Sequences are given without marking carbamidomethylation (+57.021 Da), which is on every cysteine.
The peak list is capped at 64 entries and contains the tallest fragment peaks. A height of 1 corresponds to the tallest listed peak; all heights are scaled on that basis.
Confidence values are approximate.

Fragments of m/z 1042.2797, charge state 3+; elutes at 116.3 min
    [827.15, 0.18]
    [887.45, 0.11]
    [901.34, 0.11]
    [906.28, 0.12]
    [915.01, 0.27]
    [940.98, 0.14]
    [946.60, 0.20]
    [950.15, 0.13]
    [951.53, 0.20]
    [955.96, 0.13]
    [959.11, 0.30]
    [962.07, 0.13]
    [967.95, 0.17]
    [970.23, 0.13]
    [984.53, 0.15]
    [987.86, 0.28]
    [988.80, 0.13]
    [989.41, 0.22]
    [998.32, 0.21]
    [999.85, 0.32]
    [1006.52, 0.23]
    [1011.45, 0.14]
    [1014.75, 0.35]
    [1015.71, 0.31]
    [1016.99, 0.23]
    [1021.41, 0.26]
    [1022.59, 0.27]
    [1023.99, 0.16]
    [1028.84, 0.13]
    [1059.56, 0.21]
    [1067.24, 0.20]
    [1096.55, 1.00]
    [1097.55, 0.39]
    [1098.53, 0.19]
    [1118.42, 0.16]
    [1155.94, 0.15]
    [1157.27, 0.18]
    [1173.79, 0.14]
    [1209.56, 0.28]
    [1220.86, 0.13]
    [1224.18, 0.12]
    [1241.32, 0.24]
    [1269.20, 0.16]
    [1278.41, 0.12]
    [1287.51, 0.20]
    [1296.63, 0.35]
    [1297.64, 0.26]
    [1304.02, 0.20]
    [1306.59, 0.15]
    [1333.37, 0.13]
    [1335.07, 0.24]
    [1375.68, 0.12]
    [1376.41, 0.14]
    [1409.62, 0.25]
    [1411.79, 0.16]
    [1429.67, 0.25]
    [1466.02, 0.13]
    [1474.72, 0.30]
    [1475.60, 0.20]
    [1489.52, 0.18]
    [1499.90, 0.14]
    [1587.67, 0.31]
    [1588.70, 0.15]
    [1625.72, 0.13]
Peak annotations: {"y10": 1096.55, "y11": 1209.56, "y12": 1296.63, "y13": 1409.62, "y17^2": 940.98, "b11": 1375.68, "b12": 1474.72, "b13": 1587.67, "b15^2": 915.01, "b17^2": 1014.75, "y10 M+1": 1097.55, "y12 M+1": 1297.64, "b12 M+1": 1475.60, "b13 M+1": 1588.70}
Top hit: LRALDFTQWLMVLKISLPVIGLDELLK
Chance of being right: 90%
Other possibilities: -
Formula: C148H246N34O37S; Precursor error: +1.2 ppm; Share of listed intensity explained: 33%; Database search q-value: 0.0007; Residues the ladder does not order: L1-L10, P18-K27

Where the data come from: Peptides were produced with trypsin as the protease. The experiment used CID for fragmentation. Low-resolution MS/MS; allow 0.5 m/z on fragment masses.